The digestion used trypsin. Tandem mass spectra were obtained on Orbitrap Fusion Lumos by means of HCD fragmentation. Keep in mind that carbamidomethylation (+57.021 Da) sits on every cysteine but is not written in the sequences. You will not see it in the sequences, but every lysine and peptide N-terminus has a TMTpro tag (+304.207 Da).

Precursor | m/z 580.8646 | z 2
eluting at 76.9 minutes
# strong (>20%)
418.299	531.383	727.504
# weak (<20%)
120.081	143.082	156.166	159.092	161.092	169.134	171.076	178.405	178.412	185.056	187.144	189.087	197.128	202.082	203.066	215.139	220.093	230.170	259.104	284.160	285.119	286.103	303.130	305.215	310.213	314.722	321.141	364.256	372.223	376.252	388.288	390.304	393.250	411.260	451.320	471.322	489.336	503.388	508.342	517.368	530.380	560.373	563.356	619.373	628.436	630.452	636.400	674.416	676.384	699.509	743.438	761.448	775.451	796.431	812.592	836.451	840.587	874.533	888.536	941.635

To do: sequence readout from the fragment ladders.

The uncharged mass of the precursor at m/z 580.8646 (2+) is 1159.715 Da.

Reading the b ions from the N-terminus, with a proton (1.007) as the start:
b1 418.299: +417.292 = L/I with the terminal +304.21
b2 531.383: +113.084 = L/I
b3 628.436: +97.053 = P
b4 727.504: +99.068 = V
b5 840.587: +113.083 = L/I
b6 941.635: +101.048 = T
MH+ less water exceeds the last b ion by 201.08, corresponding to a gap that fits N + S (order open)

Reading, N- to C-terminus: LLPVLT{201.08} (unresolved stretches are given as masses). Any L could be I.

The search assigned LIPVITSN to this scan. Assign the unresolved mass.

201.08: SN, 201.075 by calculation
The peptide's calculated mass is 1159.714 Da.

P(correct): 0.99
Fragment ions:
* 161.09 = internal-TS-CO
* 169.13 = internal-PV-CO
* 171.08 = internal-TS-H2O
* 187.14 = internal-IT-CO
* 189.09 = internal-TS
* 197.13 = internal-PV
* 202.08 = y2-H2O
* 203.07 = y2-NH3
* 215.14 = internal-IT
* 220.09 = y2
* 303.13 = y3-H2O
* 305.22 = cleaved tag
* 310.21 = internal-IPV
* 321.14 = y3
* 390.30 = a1
* 411.26 = internal-PVIT
* 418.30 = b1
* 503.39 = a2
* 531.38 = b2
* 628.44 = b3
* 699.51 = a4
* 727.50 = b4
* 812.59 = a5
* 840.59 = b5
* 941.64 = b6